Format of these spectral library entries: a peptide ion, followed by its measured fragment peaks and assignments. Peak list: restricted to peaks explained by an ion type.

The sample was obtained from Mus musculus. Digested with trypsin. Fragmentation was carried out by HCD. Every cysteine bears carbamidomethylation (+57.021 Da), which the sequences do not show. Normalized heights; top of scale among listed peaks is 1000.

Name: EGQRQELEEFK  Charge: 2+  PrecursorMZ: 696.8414
102.06:397 = a1 | 120.08:1000 = F immonium | 129.10:704 = y1-H2O | 130.09:556 = y1-NH3 | 147.11:652 = y1
259.09:97 = internal-EE | 294.18:644 = y2 | 471.23:91 = b4 | 632.32:97 = y10++ | 687.83:78 = precursor-H2O++
710.33:123 = b6-H2O | 728.33:419 = b6 | 823.41:102 = b7-H2O | 841.41:162 = b7 | 942.46:99 = a8
970.46:746 = b8 | 1071.50:401 = a9 | 1099.50:623 = b9
Probability correct: 99%

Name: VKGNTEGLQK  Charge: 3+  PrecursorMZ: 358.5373
101.07:269 = Q immonium | 101.11:31 = K immonium | 102.06:361 = E immonium | 129.10:1000 = y1-H2O | 130.09:277 = y1-NH3
147.11:295 = y1 | 228.17:59 = b2 | 255.11:34 = internal-GNT-H2O | 257.16:237 = y2-H2O | 258.15:473 = y2-NH3
273.12:33 = internal-GNT | 275.17:139 = y2 | 299.17:70 = internal-GLQ | 388.26:47 = y3 | 399.24:42 = b4
428.25:46 = y4-NH3 | 445.28:399 = y4 | 482.27:58 = b5-H2O | 500.28:45 = b5 | 556.31:79 = y5-H2O
574.32:42 = y5
Probability correct: 99%

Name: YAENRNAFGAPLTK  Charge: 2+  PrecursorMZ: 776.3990
101.11:28 = K immonium | 120.08:134 = F immonium | 129.10:718 = y1-H2O | 130.09:405 = y1-NH3 | 136.08:377 = Y immonium
147.11:596 = y1 | 169.10:52 = internal-AP | 183.15:419 = internal-PL-CO | 207.11:193 = a2 | 211.14:347 = internal-PL
215.14:108 = internal-LT | 226.12:55 = internal-GAP | 230.15:401 = y2-H2O | 235.11:134 = b2 | 248.16:1000 = y2
294.18:76 = internal-PLT-H2O | 312.19:337 = internal-PLT | 361.24:120 = y3 | 440.29:136 = y4-H2O | 458.30:670 = y4
503.72:68 = b9-NH3++ | 512.23:57 = b9++ | 586.35:40 = y6 | 634.29:60 = b5 | 733.42:30 = y7
748.34:53 = b6 | 767.39:31 = precursor-H2O++ | 791.38:79 = a7 | 802.35:54 = b7-NH3 | 819.37:66 = b7
938.44:85 = a8 | 966.44:127 = b8 | 995.46:76 = a9 | 1023.46:233 = b9 | 1066.51:679 = a10
1094.50:858 = b10 | 1276.65:285 = a12 | 1304.63:71 = b12
Probability correct: 99%

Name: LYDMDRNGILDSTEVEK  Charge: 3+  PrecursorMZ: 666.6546
102.06:92 = E immonium | 104.05:41 = M immonium | 129.10:372 = y1-H2O | 130.09:238 = y1-NH3 | 136.08:1000 = Y immonium
147.11:344 = y1 | 199.18:91 = internal-IL-CO | 201.12:111 = internal-LD-CO | 213.09:55 = internal-TE-H2O | 227.18:36 = internal-IL
229.12:95 = internal-LD | 231.10:56 = internal-TE | 249.16:548 = a2 | 258.15:217 = y2-H2O | 276.16:175 = y2
277.15:75 = b2 | 300.12:44 = internal-STE-H2O | 318.13:36 = internal-STE | 375.22:150 = y3 | 392.18:46 = b3
433.16:35 = internal-DSTE | 504.27:42 = y4 | 692.35:152 = y6 | 803.89:68 = y14++ | 807.37:144 = y7
861.40:185 = y15++ | 920.46:101 = y8 | 937.42:101 = a8 | 942.93:41 = y16++ | 943.44:57 = y16++ M+1
965.42:212 = b8 | 1050.50:67 = a9 | 1078.50:94 = b9
Probability correct: 99%

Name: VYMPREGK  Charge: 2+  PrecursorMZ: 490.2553
102.06:23 = E immonium | 104.05:95 = M immonium | 112.09:20 = R-NH3 immonium | 129.10:142 = y1-H2O | 130.09:52 = y1-NH3
136.08:1000 = Y immonium | 147.11:80 = y1 | 186.12:28 = y2-H2O | 204.13:63 = y2 | 235.14:825 = a2
254.16:68 = internal-PR | 263.14:318 = b2 | 293.67:48 = y5++ | 315.17:41 = y3-H2O | 333.18:27 = y3
359.19:35 = y6++ | 385.20:23 = internal-MPR | 472.25:26 = y4-NH3 | 568.32:33 = y5-H2O | 569.30:91 = y5-NH3
586.33:653 = y5 | 699.36:43 = y6-H2O | 700.34:39 = y6-NH3 | 717.37:584 = y6 | 863.41:19 = y7-NH3
880.43:324 = y7
Probability correct: 99%

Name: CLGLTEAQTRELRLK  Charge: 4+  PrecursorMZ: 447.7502
101.07:133 = Q immonium | 102.06:390 = E immonium | 112.09:60 = R-NH3 immonium | 129.10:605 = y1-H2O | 130.09:495 = y1-NH3
133.04:251 = a1 | 143.12:633 = internal-LG-CO | 147.11:418 = y1 | 171.11:134 = internal-LG | 203.10:109 = internal-TE-CO
231.10:95 = internal-TE | 246.13:1000 = a2 | 260.20:143 = y2 | 265.19:65 = y4++ | 274.12:304 = b2
331.14:724 = b3 | 416.23:72 = a4 | 444.23:87 = b4 | 458.29:90 = y7++ | 513.81:88 = y8-NH3++
522.32:184 = y8++ | 529.38:142 = y4 | 549.33:110 = y9-NH3++ | 557.84:632 = y9++ | 613.35:188 = y10-H2O++
622.36:397 = y10++ | 672.88:438 = y11++ | 898.55:58 = y7-NH3
Probability correct: 99%